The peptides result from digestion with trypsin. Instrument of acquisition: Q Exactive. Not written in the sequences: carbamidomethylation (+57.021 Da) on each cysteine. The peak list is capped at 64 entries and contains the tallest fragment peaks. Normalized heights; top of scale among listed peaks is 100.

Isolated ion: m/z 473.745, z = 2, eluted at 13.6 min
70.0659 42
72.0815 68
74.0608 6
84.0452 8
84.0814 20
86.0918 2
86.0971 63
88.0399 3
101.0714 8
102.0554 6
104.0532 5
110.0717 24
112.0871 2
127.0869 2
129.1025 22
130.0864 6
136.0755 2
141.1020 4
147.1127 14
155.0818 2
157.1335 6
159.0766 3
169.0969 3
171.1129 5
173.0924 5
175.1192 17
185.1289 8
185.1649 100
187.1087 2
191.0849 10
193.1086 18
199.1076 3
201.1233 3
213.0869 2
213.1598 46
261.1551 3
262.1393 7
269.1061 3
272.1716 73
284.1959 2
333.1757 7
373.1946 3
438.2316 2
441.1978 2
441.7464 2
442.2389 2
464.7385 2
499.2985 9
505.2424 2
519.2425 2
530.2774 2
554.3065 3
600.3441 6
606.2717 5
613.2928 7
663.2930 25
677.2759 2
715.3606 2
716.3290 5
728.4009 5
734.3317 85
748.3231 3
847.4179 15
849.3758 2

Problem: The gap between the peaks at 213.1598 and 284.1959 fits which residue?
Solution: The separation is 71.0361, consistent with alanine (A) at residue mass 71.0371.

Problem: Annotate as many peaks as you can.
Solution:
147.1127: y1
262.1393: y2
333.1757: y3
519.2425: y5
606.2717: y6
663.2930: y7
734.3317: y8
847.4179: y9
213.1598: b2
284.1959: b3
129.1025: y1-H2O
130.0864: y1-NH3
185.1649: a2
464.7385: prec-H2O^2
157.1335: LA-CO internal
185.1289: LA internal
72.0815: V immonium
84.0452: E-H2O immonium
84.0814: K-NH3 immonium
86.0971: L/I immonium
88.0399: D immonium
102.0554: E immonium

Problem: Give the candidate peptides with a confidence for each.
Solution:
1. VLAGSGEADK (almost certain, 99%)

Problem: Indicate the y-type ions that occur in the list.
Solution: y1, y2, y3, y5, y6, y7, y8 and y9.

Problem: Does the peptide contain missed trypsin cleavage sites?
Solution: The peptide contains none.

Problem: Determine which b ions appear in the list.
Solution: b2 and b3.